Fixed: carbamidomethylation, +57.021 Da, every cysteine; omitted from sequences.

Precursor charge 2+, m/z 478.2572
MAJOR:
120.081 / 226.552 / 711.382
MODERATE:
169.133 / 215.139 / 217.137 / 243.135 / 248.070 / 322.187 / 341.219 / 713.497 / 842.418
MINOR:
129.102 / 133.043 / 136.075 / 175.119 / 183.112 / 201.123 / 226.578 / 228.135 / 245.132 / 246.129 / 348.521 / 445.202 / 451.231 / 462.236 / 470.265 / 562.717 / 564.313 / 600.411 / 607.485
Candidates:
1) IMFIEFR | 99%
Elemental formula: C46H70N10O10S; Calculated monoisotopic mass: 954.4997 Da; Mass error: +0.1 ppm; Matched intensity: 50%; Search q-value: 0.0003; Taxon: Fervidobacterium changbaicum; Residues whose order the peaks leave open: none
What each peak is:
m/z 175.119: y1+
m/z 322.187: y2+
m/z 451.231: y3+
m/z 564.313: y4+
m/z 711.382: y5+
m/z 842.418: y6+
m/z 245.132: b2+
m/z 217.137: a2+
m/z 215.139: internal IE-CO
m/z 243.135: internal IE
m/z 120.081: imm F

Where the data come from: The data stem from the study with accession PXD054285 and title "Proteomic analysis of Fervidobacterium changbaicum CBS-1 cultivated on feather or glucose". This one is from Fervidobacterium changbaicum. Recorded for this sample: strain: CBS-1; genome: CP026721. Digestion was done with trypsin. Instrument = Orbitrap Exploris 480.